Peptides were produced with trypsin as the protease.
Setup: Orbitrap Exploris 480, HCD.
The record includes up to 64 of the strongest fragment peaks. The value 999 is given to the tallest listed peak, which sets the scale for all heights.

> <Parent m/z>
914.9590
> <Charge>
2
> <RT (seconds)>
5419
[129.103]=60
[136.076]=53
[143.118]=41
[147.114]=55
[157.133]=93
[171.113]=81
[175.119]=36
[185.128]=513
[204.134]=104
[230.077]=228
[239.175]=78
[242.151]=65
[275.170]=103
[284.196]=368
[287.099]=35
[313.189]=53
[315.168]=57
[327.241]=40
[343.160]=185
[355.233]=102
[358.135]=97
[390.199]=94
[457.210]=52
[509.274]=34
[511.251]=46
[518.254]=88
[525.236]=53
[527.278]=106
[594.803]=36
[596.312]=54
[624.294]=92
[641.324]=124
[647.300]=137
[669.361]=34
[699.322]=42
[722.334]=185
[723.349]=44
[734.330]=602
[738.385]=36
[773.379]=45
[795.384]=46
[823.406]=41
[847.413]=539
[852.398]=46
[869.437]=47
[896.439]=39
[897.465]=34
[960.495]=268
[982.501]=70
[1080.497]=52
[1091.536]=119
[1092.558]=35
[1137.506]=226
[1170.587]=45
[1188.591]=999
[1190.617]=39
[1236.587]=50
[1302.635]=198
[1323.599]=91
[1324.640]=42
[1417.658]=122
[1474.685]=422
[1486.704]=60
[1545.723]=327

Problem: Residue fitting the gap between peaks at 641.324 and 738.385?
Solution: The difference is 97.061, which corresponds to proline (P), residue mass 97.053.

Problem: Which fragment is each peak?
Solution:
129.103 → y_1-H2O
143.118 → internal AV-CO
147.114 → y_1
157.133 → a_2
171.113 → internal AV
185.128 → b_2
204.134 → y_2
230.077 → internal DN
242.151 → internal AVA
275.170 → y_3
284.196 → b_3
287.099 → internal GDN
327.241 → a_4
343.160 → internal VAGD
355.233 → b_4
358.135 → internal AGDN
390.199 → y_4
509.274 → b_6-H2O
518.254 → y_5
527.278 → b_6
594.803 → y_11++
624.294 → b_7-NH3
641.324 → b_7
647.300 → y_6
734.330 → y_7
738.385 → b_8
847.413 → y_8
852.398 → b_9-NH3
960.495 → y_9
982.501 → b_10
1091.536 → y_10
1170.587 → y_11-H2O
1188.591 → y_11
1302.635 → y_12
1417.658 → y_13
1474.685 → y_14
1545.723 → y_15

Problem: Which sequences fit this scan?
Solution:
* LAVAGDNPMLLSEQDAGK | almost certain, 99%

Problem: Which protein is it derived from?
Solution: Aminopeptidase (RL0286, Q1MMM6, Rhizobium johnstonii), residues 107 to 124 (shared; other genes: 8).

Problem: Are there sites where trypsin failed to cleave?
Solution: None present.